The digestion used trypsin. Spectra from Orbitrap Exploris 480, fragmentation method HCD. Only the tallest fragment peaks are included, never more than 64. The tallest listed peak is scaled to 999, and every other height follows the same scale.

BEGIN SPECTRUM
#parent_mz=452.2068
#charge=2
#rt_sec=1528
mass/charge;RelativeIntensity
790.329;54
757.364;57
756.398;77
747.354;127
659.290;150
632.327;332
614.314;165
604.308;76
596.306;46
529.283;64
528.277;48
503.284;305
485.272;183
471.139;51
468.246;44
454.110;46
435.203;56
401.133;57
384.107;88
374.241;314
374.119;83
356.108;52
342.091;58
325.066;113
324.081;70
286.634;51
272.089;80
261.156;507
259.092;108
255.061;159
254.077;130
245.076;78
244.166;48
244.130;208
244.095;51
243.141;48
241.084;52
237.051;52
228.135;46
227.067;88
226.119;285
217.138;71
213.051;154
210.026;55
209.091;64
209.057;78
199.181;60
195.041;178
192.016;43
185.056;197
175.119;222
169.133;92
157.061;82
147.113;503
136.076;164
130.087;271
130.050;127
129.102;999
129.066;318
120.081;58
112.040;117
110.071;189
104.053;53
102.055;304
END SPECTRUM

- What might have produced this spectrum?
  (ac)-NDEELNK
Confidence: fairly confident, 90%
Competing matches: none in contention

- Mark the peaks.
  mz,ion
102.055,immonium E
129.066,a1
129.102,y1-H2O
130.087,y1-NH3
147.113,y1
157.061,b1
227.067,DE-H2O internal
228.135,LN internal
241.084,EE-H2O internal
243.141,y4-H2O++
244.095,a2
244.130,y2-NH3
245.076,DE internal
254.077,b2-H2O
255.061,b2-NH3
259.092,EE internal
261.156,y2
272.089,b2
356.108,DEE-H2O internal
374.119,DEE internal
374.241,y3
384.107,b3-NH3
401.133,b3
485.272,y4-H2O
503.284,y4
614.314,y5-H2O
632.327,y5
747.354,y6